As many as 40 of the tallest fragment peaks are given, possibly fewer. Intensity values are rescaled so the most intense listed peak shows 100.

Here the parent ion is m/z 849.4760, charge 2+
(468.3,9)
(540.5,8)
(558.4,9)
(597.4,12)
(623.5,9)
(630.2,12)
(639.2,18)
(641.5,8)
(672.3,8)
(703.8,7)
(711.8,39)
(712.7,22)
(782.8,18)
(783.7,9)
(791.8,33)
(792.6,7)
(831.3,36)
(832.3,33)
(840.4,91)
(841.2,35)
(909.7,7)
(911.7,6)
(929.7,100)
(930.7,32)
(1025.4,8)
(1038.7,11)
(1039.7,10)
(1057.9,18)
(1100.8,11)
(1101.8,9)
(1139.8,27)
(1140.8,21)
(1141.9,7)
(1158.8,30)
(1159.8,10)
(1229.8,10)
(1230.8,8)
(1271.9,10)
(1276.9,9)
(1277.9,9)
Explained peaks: y10 at 929.7 | y11 at 1057.9 | y12 at 1158.8 | y13 at 1271.9 | y14^2 at 672.3 | b5 at 540.5 | b6 at 641.5 | y10-H2O at 911.7 | b6-H2O at 623.5 | precursor-H2O^2 at 840.4 | y10 isotope at 930.7 | y12 isotope at 1159.8
Candidates, best first:
- ELLALTKPGGGESGQIK (confidence 90%)
Modifications: none
Chemical formula: C74H128N20O25
Theoretical neutral mass: 1696.9359 Da
Mass error: +0.9 ppm
Intensity explained: 43%
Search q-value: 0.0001
Residues whose order the peaks leave open: E1-L3, P8-K17

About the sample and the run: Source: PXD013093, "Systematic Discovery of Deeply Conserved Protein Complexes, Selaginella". Sample source (organism): Selaginella moellendorffii. Sample conditions: run type: fraction series; material: green tissue; extract: native protein extract, size exclusion chromatography; fraction: SEC fraction 26. Protease for the digest: trypsin. Acquisition was done on Orbitrap Fusion Lumos. MS2 resolution: low (0.5 m/z tolerance).